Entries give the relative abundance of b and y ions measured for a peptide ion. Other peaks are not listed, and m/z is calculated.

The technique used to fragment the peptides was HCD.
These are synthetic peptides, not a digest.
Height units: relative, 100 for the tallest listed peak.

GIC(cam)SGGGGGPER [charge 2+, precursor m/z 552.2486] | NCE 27
171.113;12.0 (b(2))
175.119;3.0 (y(1))
331.143;21.0 (b(3))
401.214;3.0 (y(3))
418.175;3.0 (b(4))
467.196;100.0 (y(10) 2+)
475.197;2.0 (b(5))
515.257;7.0 (y(5))
523.738;2.0 (y(11) 2+)
572.279;9.0 (y(6))
629.300;19.0 (y(7))
686.322;41.0 (y(8))
773.354;54.0 (y(9))
933.384;29.0 (y(10))

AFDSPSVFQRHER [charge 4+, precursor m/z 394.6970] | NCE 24
175.119;6.0 (y(1))
219.113;10.0 (b(2))
291.488;4.0 (y(6) 3+)
334.140;3.0 (b(3))
363.194;6.0 (y(5) 2+)
385.872;75.0 (y(9) 3+)
414.883;8.0 (y(10) 3+)
421.172;7.0 (b(4))
436.728;57.0 (y(6) 2+)
441.220;5.0 (y(3))
453.225;1.0 (y(11) 3+)
486.262;34.0 (y(7) 2+)
502.248;2.0 (y(12) 3+)
529.778;56.0 (y(8) 2+)
578.305;100.0 (y(9) 2+)
605.257;3.0 (b(6))
621.821;33.0 (y(10) 2+)
679.334;14.0 (y(11) 2+)

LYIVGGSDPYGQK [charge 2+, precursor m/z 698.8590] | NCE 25
277.155;80.0 (b(2))
332.193;4.0 (y(3))
390.239;51.0 (b(3))
489.307;10.0 (b(4))
504.243;4.0 (y(10) 2+)
546.329;4.0 (b(5))
560.785;12.0 (y(11) 2+)
592.309;22.0 (y(5))
642.317;1.0 (y(12) 2+)
707.336;5.0 (y(6))
794.368;5.0 (y(7))
805.409;1.0 (b(8))
851.389;21.0 (y(8))
908.411;100.0 (y(9))
1007.479;73.0 (y(10))
1120.563;29.0 (y(11))
1283.627;1.0 (y(12))

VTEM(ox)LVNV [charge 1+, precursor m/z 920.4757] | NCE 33
201.123;22.0 (b(2))
232.129;13.0 (y(2))
330.166;48.0 (b(3))
477.201;100.0 (b(4))
590.285;74.0 (b(5))
689.354;14.0 (b(6))

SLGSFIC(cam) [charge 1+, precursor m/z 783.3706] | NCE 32
179.048;74.0 (y(1))
201.123;27.0 (b(2))
258.145;17.0 (b(3))
292.133;100.0 (y(2))
345.177;21.0 (b(4))
439.201;18.0 (y(3))
492.245;28.0 (b(5))
605.329;7.0 (b(6))

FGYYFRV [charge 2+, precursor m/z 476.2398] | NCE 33
118.086;4.0 (y(1))
205.097;17.0 (b(2))
274.187;5.0 (y(2))
421.256;24.0 (y(3))
584.319;59.0 (y(4))
747.382;44.0 (y(5))
804.404;100.0 (y(6))

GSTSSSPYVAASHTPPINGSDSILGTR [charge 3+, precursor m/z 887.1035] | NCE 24
145.061;2.0 (b(2))
175.119;4.0 (y(1))
246.108;2.0 (b(3))
333.140;2.0 (b(4))
333.188;4.0 (y(3))
507.205;6.0 (b(6))
646.388;4.0 (y(6))
663.854;30.0 (y(13) 2+)
714.378;2.0 (y(14) 2+)
826.424;6.0 (y(16) 2+)
861.942;8.0 (y(17) 2+)
877.921;6.0 (b(18) 2+)
897.461;24.0 (y(18) 2+)
905.469;6.0 (y(9))
946.995;10.0 (y(19) 2+)
1019.512;10.0 (y(10))
1028.526;4.0 (y(20) 2+)
1077.053;100.0 (y(21) 2+)
1120.569;42.0 (y(22) 2+)
1164.085;28.0 (y(23) 2+)
1207.601;18.0 (y(24) 2+)
1229.648;2.0 (y(12))
1258.125;4.0 (y(25) 2+)
1326.701;22.0 (y(13))
1333.602;4.0 (b(14))

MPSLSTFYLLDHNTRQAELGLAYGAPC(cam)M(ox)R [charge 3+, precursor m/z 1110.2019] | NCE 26
175.119;12.5 (y(1))
229.101;16.7 (b(2))
316.133;33.3 (b(3))
429.217;20.8 (b(4))
516.249;16.7 (b(5))
579.238;41.7 (y(4))
650.275;16.7 (y(5))
707.296;33.3 (y(6))
870.360;37.5 (y(7))
941.397;37.5 (y(8))
962.462;29.2 (y(17) 2+)
988.488;25.0 (b(17) 2+)
1030.991;83.3 (y(18) 2+)
1040.512;20.8 (b(9))
1053.010;37.5 (b(18) 2+)
1054.481;16.7 (y(9))
1088.505;75.0 (y(19) 2+)
1109.552;41.7 (b(19) 2+)
1111.502;100.0 (y(10))
1138.062;33.3 (b(20) 2+)
1145.047;58.3 (y(20) 2+)
1194.604;25.0 (b(21) 2+)
1201.589;45.8 (y(21) 2+)
1230.123;29.2 (b(22) 2+)
1268.623;20.8 (b(11))
1283.120;41.7 (y(22) 2+)
1311.655;29.2 (b(23) 2+)
1356.655;54.2 (y(23) 2+)
1375.684;45.8 (b(25) 2+)
1405.682;16.7 (b(12))
1450.695;79.2 (y(25) 2+)
1507.237;12.5 (y(26) 2+)
1519.725;20.8 (b(13))
1550.753;37.5 (y(27) 2+)

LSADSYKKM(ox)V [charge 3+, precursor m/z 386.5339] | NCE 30
118.086;16.3 (y(1))
201.123;25.0 (b(2))
265.122;12.0 (y(2))
342.691;4.3 (y(5) 2+)
386.207;43.5 (y(6) 2+)
393.217;25.0 (y(3))
443.721;43.5 (y(7) 2+)
447.240;29.3 (b(8) 2+)
479.239;43.5 (y(8) 2+)
521.312;19.6 (y(4))
522.755;100.0 (y(9) 2+)
684.375;19.6 (y(5))
771.407;26.1 (y(6))
886.434;35.9 (y(7))

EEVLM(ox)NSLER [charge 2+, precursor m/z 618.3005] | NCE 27
175.119;15.0 (y(1))
259.092;62.0 (b(2))
304.162;15.0 (y(2))
358.161;29.0 (b(3))
383.182;11.0 (y(6) 2+)
417.246;13.0 (y(3))
439.724;49.0 (y(7) 2+)
471.245;5.0 (b(4))
489.258;27.0 (y(8) 2+)
504.278;24.0 (y(4))
553.779;1.0 (y(9) 2+)
618.321;100.0 (y(5))
765.356;92.0 (y(6))
878.440;68.0 (y(7))
977.508;27.0 (y(8))

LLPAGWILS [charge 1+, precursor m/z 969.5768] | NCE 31
219.134;2.0 (y(2))
227.175;12.0 (b(2))
324.228;4.0 (b(3))
395.265;2.0 (b(4))
452.287;10.0 (b(5))
518.297;2.0 (y(4))
638.366;100.0 (b(6))
743.409;36.0 (y(7))
751.450;30.0 (b(7))
856.493;3.0 (y(8))
864.534;4.0 (b(8))